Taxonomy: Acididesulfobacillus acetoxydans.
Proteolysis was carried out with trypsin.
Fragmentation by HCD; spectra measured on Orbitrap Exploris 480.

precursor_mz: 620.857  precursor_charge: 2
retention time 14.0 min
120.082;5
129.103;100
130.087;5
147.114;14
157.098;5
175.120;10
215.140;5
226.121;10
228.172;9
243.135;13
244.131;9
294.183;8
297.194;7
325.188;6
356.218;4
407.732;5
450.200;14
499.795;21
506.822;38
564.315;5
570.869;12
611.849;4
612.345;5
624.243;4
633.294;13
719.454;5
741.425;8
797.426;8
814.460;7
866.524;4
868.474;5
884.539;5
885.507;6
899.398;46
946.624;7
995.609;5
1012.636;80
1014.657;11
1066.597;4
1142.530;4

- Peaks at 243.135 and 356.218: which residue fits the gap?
  Subtraction gives 113.083, which matches the residue mass of leucine or isoleucine (L/I) (113.084).

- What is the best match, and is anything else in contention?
  1) LELAGPETVRR (prob. 99%)

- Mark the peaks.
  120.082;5 [unassigned]
129.103;100 [unassigned]
130.087;5 [unassigned]
147.114;14 [unassigned]
157.098;5 [unassigned]
175.120;10 [y1]
215.140;5 [a2]
226.121;10 [unassigned]
228.172;9 [unassigned]
243.135;13 [b2]
244.131;9 [unassigned]
294.183;8 [unassigned]
297.194;7 [unassigned]
325.188;6 [unassigned]
356.218;4 [b3]
407.732;5 [y7++]
450.200;14 [unassigned]
499.795;21 [y9++]
506.822;38 [unassigned]
564.315;5 [y10++]
570.869;12 [unassigned]
611.849;4 [parent-H2O++]
612.345;5 [parent-NH3++]
624.243;4 [unassigned]
633.294;13 [unassigned]
719.454;5 [unassigned]
741.425;8 [unassigned]
797.426;8 [y7-NH3]
814.460;7 [y7]
866.524;4 [unassigned]
868.474;5 [y8-NH3]
884.539;5 [unassigned]
885.507;6 [unassigned]
899.398;46 [unassigned]
946.624;7 [unassigned]
995.609;5 [unassigned]
1012.636;80 [unassigned]
1014.657;11 [unassigned]
1066.597;4 [b10]
1142.530;4 [unassigned]

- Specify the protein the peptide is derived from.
  Proline--tRNA ligase (proS, A0A8S0WQD2), residues 316 to 326.

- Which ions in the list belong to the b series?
  b2, b3 and b10.